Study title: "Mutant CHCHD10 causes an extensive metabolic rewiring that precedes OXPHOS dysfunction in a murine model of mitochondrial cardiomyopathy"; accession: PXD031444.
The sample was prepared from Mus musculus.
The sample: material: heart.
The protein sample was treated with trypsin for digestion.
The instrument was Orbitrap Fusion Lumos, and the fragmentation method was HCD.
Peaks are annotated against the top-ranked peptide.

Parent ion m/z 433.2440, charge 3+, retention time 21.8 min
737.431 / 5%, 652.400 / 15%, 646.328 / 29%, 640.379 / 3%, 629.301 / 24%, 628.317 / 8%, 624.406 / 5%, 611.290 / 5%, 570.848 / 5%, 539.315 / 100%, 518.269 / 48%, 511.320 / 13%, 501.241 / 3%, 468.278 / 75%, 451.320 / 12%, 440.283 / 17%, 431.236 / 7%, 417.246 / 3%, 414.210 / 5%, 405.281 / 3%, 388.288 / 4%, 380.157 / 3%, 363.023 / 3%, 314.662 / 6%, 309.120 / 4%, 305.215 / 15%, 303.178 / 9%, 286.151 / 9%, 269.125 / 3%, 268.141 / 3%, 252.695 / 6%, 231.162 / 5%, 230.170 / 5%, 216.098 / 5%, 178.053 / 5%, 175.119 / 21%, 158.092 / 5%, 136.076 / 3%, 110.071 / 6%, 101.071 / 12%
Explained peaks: 101.071 -> imm(Q), 136.076 -> imm(Y), 158.092 -> y1-NH3, 175.119 -> y1, 216.098 -> QS internal, 286.151 -> y2-NH3, 303.178 -> y2, 305.215 -> tag ion, 314.662 -> y5-H2O++, 414.210 -> y3-NH3, 431.236 -> y3, 440.283 -> a1, 468.278 -> b1, 501.241 -> y4-NH3, 511.320 -> a2, 518.269 -> y4, 539.315 -> b2, 624.406 -> a3, 628.317 -> y5-H2O, 629.301 -> y5-NH3, 646.328 -> y5, 652.400 -> b3
Potential peptides:
1. (tmtpro)-YALQSQQR 99%
Modified residues: a TMTpro tag on the N-terminus; Theoretical neutral mass: 1296.7111 Da; Share of listed intensity explained: 84%; Cleavages seen: 7 of 7; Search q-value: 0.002; Protein: 3-ketoacyl-CoA thiolase, mitochondrial (Acaa2, Q8BWT1); Position in protein: 182-189; Species: Mus musculus; Observed mass: 1296.710 Da; Order taken from the database: none